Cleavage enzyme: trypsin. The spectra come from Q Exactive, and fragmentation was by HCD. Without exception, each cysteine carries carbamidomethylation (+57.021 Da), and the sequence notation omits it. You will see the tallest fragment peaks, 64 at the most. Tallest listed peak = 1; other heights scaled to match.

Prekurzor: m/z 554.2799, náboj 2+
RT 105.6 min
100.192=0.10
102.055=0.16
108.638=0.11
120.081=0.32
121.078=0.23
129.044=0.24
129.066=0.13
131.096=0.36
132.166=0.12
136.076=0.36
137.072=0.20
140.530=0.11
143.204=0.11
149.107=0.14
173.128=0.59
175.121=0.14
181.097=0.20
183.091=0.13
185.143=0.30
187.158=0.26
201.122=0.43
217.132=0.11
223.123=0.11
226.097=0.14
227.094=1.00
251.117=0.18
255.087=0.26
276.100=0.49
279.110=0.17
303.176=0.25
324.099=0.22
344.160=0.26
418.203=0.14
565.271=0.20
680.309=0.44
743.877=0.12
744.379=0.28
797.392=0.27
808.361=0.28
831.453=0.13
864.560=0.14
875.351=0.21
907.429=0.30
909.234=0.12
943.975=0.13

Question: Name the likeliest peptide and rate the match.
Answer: SIVQDFDAGR
ID confidence: 0.90

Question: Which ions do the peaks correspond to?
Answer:
y1 175.121
y3 303.176
y4 418.203
y5 565.271
y6 680.309
y7 808.361
y8 907.429
b2 201.122
a2 173.128
Imm-F 120.081

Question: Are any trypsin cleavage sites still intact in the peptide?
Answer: None were missed.